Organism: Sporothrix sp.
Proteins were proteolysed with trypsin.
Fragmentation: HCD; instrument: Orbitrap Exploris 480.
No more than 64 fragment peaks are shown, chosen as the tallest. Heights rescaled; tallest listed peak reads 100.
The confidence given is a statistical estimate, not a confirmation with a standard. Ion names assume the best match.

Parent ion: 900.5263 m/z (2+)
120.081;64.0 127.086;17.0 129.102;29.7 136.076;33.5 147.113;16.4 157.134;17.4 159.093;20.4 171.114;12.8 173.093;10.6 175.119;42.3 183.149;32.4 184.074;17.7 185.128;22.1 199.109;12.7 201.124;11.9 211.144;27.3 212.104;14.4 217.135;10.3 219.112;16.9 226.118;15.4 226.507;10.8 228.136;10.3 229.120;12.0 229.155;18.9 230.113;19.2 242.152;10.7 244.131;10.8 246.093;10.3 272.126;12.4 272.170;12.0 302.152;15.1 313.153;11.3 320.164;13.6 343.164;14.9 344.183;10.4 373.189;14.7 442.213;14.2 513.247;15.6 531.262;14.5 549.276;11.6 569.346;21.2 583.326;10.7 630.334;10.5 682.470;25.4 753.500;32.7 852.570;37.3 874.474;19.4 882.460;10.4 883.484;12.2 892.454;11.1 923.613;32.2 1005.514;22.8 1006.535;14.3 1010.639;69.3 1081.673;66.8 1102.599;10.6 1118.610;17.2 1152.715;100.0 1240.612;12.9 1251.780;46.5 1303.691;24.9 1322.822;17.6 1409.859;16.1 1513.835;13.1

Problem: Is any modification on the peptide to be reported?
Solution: None.

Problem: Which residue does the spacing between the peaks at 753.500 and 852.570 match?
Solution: The gap amounts to 99.070; the matching residue is valine (V) at residue mass 99.068.

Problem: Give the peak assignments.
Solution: y1+ (175.119); y6+ (682.470); y7+ (753.500); y8+ (852.570); y9+ (923.613); y10+ (1010.639); y11+ (1081.673); y12+ (1152.715); y13+ (1251.780); y14+ (1322.822); y15+ (1409.859); b2+ (219.112); b3+ (320.164); b6+ (549.276); b3-H2O+ (302.152); b4-H2O+ (373.189); b6-H2O+ (531.262); b7-H2O+ (630.334); internal LA-CO (157.134); internal AV (171.114); internal AT (173.093); internal PL-CO (183.149); internal LA (185.128); internal PL (211.144); internal ASA-H2O (212.104); internal ATA-H2O (226.118); internal ASA (230.113); internal AVA (242.152); internal ATA (244.131); imm F (120.081)

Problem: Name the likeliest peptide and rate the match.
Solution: FATASAVAASAVAPLLLAR
Match confidence: secure, 99%

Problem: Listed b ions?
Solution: b2, b3 and b6.